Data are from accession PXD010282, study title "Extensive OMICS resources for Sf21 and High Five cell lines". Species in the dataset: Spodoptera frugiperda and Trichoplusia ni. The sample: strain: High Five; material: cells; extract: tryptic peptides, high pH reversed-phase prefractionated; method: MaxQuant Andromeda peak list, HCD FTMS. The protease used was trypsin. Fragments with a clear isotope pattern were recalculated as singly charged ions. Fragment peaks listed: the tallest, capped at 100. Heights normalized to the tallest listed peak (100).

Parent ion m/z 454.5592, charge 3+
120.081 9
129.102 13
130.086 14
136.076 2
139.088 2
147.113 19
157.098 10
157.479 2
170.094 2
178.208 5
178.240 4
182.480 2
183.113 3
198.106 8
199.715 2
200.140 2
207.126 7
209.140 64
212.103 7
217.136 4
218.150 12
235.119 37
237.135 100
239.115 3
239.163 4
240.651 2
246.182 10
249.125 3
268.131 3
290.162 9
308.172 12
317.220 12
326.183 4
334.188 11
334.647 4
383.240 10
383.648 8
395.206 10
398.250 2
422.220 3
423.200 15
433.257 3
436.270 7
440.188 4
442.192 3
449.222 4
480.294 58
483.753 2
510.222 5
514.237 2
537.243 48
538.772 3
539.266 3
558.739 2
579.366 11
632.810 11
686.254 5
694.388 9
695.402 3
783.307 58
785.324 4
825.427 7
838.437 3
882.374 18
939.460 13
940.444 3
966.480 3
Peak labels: {"147.113": "y1", "246.182": "y2", "383.240": "y3", "480.294": "y4", "240.651": "y4^2", "579.366": "y5", "694.388": "y6", "825.427": "y7", "939.460": "y8", "538.772": "y9^2", "632.810": "y11^2", "423.200": "b4", "212.103": "b4^2", "537.243": "b5", "334.647": "b6^2", "783.307": "b7", "882.374": "b8", "558.739": "b10^2", "129.102": "y1-H2O", "130.086": "y1-NH3", "268.131": "b3-H2O", "383.648": "b7-NH3^2", "157.098": "a2", "395.206": "a4", "207.126": "internal PH-CO", "209.140": "internal HV-CO", "235.119": "internal PH", "237.135": "internal HV", "239.115": "internal TH", "334.188": "internal VPH", "433.257": "internal VPHV", "440.188": "internal STHN"}
Plausible peptides:
#1 PSTHNMDVPHVK (0.99)
PTMs: none; Share of listed intensity explained: 79%; Observed mass: 1360.656 Da; Cleavage: one end was not made by the enzyme